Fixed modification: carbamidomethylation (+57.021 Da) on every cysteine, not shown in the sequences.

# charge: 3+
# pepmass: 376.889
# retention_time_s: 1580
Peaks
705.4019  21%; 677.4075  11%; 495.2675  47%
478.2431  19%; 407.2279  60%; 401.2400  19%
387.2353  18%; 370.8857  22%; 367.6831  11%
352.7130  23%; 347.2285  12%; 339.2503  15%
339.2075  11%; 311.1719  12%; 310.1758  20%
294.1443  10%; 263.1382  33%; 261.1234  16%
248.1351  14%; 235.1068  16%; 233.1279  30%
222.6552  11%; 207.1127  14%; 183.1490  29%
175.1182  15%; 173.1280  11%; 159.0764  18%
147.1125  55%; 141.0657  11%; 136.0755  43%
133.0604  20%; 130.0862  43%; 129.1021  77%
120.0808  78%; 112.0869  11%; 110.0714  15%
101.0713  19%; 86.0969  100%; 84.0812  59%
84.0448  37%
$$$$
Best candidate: QNIRPIPYK
Confidence: high
Other contenders: none
Mods: none
Formula: C52H85N15O13
Matched intensity: 66%
Bonds covered: 4 of 8
Observed mass: 1127.645 Da
Identified fragments: 84.04 -> Imm-Q-17 | 84.08 -> Imm-K-17 | 86.10 -> Imm-L/I | 101.07 -> a1 | 112.09 -> Imm-R-17 | 129.10 -> y1-18 | 130.09 -> y1-17 | 136.08 -> Imm-Y | 147.11 -> y1 | 233.13 -> internal-PY-28 | 248.14 -> b4-17^2+ | 261.12 -> internal-PY | 310.18 -> y2 | 352.71 -> b6-18^2+ | 370.89 -> parent-18^3+ | 387.24 -> y6^2+ | 401.24 -> b7-18^2+ | 407.23 -> y3 | 495.27 -> b4-17 | 705.40 -> b6-17

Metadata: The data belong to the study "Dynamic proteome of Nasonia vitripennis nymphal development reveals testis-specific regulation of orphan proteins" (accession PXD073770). Organism: Nasonia vitripennis. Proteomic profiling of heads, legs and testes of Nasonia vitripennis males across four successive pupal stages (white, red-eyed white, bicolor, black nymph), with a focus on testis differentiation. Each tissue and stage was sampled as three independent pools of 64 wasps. The enzyme used for digestion was trypsin. Mass spectrometer: Q Exactive HF.